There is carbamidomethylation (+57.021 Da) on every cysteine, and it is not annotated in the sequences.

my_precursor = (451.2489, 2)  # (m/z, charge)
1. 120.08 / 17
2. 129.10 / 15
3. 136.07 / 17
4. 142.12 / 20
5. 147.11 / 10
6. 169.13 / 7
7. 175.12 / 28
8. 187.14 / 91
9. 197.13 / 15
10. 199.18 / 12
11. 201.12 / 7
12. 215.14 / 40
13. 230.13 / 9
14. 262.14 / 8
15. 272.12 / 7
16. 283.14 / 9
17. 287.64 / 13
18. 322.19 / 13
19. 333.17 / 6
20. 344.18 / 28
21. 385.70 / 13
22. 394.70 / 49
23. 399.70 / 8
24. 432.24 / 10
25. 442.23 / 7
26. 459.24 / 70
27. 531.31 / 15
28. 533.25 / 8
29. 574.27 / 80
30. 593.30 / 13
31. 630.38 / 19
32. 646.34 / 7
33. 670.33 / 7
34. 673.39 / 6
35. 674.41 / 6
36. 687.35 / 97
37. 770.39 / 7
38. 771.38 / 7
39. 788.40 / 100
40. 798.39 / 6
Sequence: ITIDHFR, probability 99%
Mods: none
Theoretical neutral mass: 900.4818 Da
Share of listed intensity explained: 74%
From protein: Regulator of spindle assembly protein 2 (rsa-2, G5EFV3)
Measured neutral mass: 900.483 Da
Order taken from the database: none
Fragment annotation: [(788.40, "y6"), (687.35, "y5"), (187.14, "a2"), (574.27, "y4"), (459.24, "y3"), (394.70, "y6^2"), (215.14, "b2"), (344.18, "y5^2"), (175.12, "y1"), (120.08, "imm. F"), (197.13, "b2-18"), (322.19, "y2"), (287.64, "y4^2"), (385.70, "y6-18^2"), (770.39, "y6-18"), (670.33, "y5-17")]

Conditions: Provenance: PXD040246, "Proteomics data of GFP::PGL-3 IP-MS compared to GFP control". Taxon: Caenorhabditis elegans. Protein digestion was performed with trypsin. Note that the data were acquired on Orbitrap Exploris 480 with HCD fragmentation.